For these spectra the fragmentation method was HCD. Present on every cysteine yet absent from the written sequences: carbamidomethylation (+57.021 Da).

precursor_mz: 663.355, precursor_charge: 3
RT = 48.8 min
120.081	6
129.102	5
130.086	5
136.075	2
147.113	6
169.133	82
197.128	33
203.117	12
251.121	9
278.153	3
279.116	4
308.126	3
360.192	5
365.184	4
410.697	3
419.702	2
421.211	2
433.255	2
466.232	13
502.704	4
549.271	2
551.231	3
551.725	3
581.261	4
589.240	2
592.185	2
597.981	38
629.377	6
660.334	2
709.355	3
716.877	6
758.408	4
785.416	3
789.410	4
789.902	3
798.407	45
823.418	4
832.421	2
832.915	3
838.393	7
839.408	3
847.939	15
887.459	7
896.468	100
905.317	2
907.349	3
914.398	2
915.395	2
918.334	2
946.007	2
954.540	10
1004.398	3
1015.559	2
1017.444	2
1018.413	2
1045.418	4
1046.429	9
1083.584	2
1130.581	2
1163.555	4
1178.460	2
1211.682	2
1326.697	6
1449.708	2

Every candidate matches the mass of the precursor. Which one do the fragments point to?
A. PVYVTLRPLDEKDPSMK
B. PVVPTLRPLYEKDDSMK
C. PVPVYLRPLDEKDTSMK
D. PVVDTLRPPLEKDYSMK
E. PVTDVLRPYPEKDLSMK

Candidate C. b and y ions that find a matching peak: 7 for A, 7 for B, 16 for C, 7 for D and 6 for E.

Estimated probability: 0.99
Explained peaks:
| m/z | ion |
|---|---|
| 129.102 | y1-H2O |
| 130.086 | y1-NH3 |
| 136.075 | immonium Y |
| 147.113 | y1 |
| 169.133 | a2 |
| 197.128 | b2 |
| 278.153 | y2 |
| 360.192 | internal PVY |
| 365.184 | y3 |
| 410.697 | y7-H2O 2+ |
| 419.702 | y7 2+ |
| 433.255 | internal YLR |
| 466.232 | y4 |
| 581.261 | y5 |
| 597.981 | y15 3+ |
| 629.377 | internal PVYLR |
| 660.334 | y11 2+ |
| 709.355 | y6 |
| 716.877 | y12 2+ |
| 798.407 | y13 2+ |
| 838.393 | y7 |
| 847.939 | y14 2+ |
| 887.459 | y15-H2O 2+ |
| 896.468 | y15 2+ |
| 946.007 | y16 2+ |
| 1163.555 | y10 |